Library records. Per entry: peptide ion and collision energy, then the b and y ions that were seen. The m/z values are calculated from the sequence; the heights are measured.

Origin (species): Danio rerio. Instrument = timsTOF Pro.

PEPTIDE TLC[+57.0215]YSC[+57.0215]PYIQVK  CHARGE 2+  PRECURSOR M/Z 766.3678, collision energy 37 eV
BEGIN PEAKS
215.139: 7% [b2]
246.181: 14% [y2]
374.240: 31% [y3]
375.170: 56% [b3]
487.324: 18% [y4]
538.233: 9% [b4]
625.265: 8% [b5]
650.387: 6% [y5]
747.440: 100% [y6]
785.296: 4% [b6]
882.348: 2% [b7]
907.471: 56% [y7]
994.503: 91% [y8]
1045.412: 4% [b8]
1157.566: 38% [y9]
1158.496: 4% [b9]
1286.554: 3% [b10]
1317.597: 15% [y10]
1385.623: 1% [b11]
END PEAKS

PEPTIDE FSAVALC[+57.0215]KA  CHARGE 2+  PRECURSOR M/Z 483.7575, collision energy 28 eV
BEGIN PEAKS
235.108: 35% [b2]
306.145: 67% [b3]
378.181: 69% [y3]
491.265: 100% [y4]
562.302: 96% [y5]
661.370: 47% [y6]
732.407: 33% [y7]
819.439: 14% [y8]
END PEAKS

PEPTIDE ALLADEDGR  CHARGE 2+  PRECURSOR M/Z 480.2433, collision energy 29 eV
BEGIN PEAKS
232.140: 48% [y2]
298.213: 74% [b3]
347.167: 29% [y3]
476.210: 46% [y4]
591.237: 68% [y5]
662.274: 81% [y6]
728.346: 10% [b7]
775.358: 100% [y7]
785.368: 28% [b8]
888.442: 27% [y8]
END PEAKS

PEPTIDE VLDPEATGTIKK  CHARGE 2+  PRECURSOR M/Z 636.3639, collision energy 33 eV
BEGIN PEAKS
213.160: 11% [b2]
275.208: 19% [y2]
328.187: 100% [b3]
388.292: 8% [y3]
425.239: 5% [b4]
489.340: 13% [y4]
546.361: 18% [y5]
554.282: 3% [b5]
625.319: 11% [b6]
647.409: 6% [y6]
718.446: 22% [y7]
726.367: 5% [b7]
783.388: 5% [b8]
847.488: 20% [y8]
884.436: 4% [b9]
944.541: 26% [y9]
997.520: 8% [b10]
1059.568: 17% [y10]
1172.652: 11% [y11]
END PEAKS